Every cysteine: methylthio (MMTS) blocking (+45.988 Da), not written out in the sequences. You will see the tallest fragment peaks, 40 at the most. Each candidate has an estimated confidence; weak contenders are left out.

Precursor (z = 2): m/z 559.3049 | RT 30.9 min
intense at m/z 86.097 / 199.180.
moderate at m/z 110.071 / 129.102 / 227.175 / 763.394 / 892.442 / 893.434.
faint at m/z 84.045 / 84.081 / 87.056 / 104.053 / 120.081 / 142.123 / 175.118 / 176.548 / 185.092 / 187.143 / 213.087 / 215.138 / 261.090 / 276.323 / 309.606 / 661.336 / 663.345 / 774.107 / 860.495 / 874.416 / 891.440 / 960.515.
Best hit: IIETGMNIAR, 90%
Precursor mass error: -0.8 ppm
Explained intensity: 53%
Backbone bonds with an ion: 3 of 9
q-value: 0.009
Source protein: pyruvate kinase (LOC103517402, A0A3Q0J9Y8)
Location: 107-116
Taxon: Diaphorina citri
Residues the ladder does not order: E3-T4, G5-A9
Explained peaks:
| m/z | ion |
|---|---|
| 86.097 | Imm-L/I |
| 199.180 | a2 |
| 227.175 | b2 |
| 175.118 | y1 |
| 104.053 | Imm-M |
| 891.440 | y8 |
| 87.056 | Imm-N |
| 874.416 | y8-17 |
| 84.045 | Imm-E-18 |
| 661.336 | y6 |

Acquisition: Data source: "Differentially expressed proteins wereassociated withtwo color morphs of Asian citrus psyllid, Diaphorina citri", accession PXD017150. The sample was prepared from Diaphorina citri. Proteins were subjected to digestion with trypsin. Acquired on Q Exactive.